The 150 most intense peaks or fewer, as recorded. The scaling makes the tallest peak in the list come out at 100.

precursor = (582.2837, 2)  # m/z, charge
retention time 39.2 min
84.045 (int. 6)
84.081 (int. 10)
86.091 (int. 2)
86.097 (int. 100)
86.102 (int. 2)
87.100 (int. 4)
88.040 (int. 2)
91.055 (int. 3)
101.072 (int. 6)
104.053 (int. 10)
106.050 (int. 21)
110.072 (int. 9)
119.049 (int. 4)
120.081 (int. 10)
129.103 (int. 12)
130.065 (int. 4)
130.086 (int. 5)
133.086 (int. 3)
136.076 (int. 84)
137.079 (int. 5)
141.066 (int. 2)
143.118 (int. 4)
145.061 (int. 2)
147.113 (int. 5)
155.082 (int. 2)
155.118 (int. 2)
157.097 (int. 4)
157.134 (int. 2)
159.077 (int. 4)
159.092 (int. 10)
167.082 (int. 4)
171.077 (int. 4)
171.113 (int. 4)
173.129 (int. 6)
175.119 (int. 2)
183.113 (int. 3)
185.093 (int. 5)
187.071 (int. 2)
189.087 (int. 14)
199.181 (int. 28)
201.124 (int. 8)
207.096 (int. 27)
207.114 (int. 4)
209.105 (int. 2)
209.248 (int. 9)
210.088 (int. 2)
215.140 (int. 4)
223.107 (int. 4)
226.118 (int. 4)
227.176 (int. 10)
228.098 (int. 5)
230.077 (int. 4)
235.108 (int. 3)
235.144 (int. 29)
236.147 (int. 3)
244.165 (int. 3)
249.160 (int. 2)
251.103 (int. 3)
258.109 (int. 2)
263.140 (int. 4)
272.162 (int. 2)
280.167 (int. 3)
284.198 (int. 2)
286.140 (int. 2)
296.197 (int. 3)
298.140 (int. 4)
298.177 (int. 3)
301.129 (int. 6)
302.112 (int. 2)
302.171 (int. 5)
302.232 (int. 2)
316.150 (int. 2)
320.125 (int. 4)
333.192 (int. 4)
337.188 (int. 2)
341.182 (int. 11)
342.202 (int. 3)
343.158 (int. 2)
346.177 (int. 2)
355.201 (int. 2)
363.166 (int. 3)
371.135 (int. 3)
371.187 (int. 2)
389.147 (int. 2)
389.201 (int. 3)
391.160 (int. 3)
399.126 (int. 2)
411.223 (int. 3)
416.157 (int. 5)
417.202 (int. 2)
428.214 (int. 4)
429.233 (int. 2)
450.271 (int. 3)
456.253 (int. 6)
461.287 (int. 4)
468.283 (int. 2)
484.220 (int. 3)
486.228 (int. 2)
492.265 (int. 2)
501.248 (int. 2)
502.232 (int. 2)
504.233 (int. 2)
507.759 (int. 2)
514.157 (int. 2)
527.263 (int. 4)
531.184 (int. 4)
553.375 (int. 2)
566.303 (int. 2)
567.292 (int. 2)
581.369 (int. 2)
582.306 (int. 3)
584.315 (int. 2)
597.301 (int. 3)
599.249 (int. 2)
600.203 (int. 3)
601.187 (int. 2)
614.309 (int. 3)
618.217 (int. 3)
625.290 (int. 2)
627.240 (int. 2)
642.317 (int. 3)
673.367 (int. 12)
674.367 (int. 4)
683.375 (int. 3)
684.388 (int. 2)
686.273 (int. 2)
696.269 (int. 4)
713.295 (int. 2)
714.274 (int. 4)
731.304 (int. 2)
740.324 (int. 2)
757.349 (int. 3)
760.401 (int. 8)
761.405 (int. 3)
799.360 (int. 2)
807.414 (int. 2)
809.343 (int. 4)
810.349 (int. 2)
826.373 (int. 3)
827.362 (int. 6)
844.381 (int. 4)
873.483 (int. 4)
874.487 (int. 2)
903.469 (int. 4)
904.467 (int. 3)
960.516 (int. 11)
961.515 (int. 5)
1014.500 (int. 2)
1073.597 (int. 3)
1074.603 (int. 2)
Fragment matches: 106.05 y1 +S; 207.10 y2 +T; 227.18 b2 +LL; 342.20 b3 +D; 456.25 b4 +N; 642.32 b5 +W; 757.35 b6 +D; 844.38 b7 +S; 88.04 y1-H2O; 189.09 y2-H2O; 302.17 y3-H2O; 389.20 y4-H2O; 504.23 y5-H2O; 625.29 b5-NH3; 740.32 b6-NH3; 826.37 b7-H2O; 827.36 b7-NH3; 199.18 a2; 298.14 int. DSL-H2O; 316.15 int. DSL; 343.16 int. LDN; 371.14 int. WDS-H2O; 389.15 int. WDS; 416.16 int. DNW; 502.23 int. WDSL; 531.18 int. DNWD; 86.10 imm. L/I; 159.09 imm. W; 87.10 imm. L/I+i
Likeliest peptide: LLDNWDSLTS (almost certain)
PTMs: none | Chemical formula: C51H78N12O19 | Calculated monoisotopic mass: 1162.5506 Da | Mass error: +1.9 ppm | Measured neutral mass: 1162.553 Da | Residues whose order the peaks leave open: none

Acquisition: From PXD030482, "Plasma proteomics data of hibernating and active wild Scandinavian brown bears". Organism(s): Ursus arctos arctos. Experimental condition: material: blood plasma (EDTA); extract: 50K MWCO filter permeate. Protein cleavage by trypsin. The instrument in this experiment was Q Exactive HF; ions were fragmented by HCD.